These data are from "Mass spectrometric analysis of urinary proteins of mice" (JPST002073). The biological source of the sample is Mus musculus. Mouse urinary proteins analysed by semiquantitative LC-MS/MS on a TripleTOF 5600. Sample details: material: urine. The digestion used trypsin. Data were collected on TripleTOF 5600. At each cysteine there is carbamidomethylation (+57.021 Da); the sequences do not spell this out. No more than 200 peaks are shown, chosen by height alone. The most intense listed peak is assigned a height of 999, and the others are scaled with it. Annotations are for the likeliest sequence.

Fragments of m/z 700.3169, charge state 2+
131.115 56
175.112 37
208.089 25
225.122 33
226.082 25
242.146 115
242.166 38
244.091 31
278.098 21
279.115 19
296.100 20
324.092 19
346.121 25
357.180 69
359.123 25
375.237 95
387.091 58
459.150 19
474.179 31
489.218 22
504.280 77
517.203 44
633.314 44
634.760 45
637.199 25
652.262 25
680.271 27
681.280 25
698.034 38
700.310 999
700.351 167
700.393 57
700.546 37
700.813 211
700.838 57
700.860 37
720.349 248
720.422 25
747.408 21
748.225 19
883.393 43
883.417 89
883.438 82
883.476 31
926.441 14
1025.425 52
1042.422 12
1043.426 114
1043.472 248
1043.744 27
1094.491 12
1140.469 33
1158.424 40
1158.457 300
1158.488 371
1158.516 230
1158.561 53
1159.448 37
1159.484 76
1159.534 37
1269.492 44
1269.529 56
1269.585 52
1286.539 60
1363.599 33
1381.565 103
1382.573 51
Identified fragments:
225.122 b2-NH3+
242.146 b2+
244.091 int. QD
357.180 b3+
375.237 y3+
504.280 y4+
517.203 b4+
633.314 y5+
634.760 y10-H2O++
680.271 b5+
700.310 p++
720.349 y6+
883.417 y7+
1025.425 y8-H2O+
1043.426 y8+
1140.469 y9-H2O+
1158.488 y9+
1269.492 y10-NH3+
1286.539 y10+
Peptide matches:
1. IQDCYSEESIR (prob. 0.99)
Precursor error: +7.6 ppm
Bond coverage: 8 of 10
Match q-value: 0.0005
Protein: ABPBG7 (Scgb2b7, D3YYY1)
Residues: 62-72
Measured neutral mass: 1398.619 Da
Residues whose order the peaks leave open: S9-R11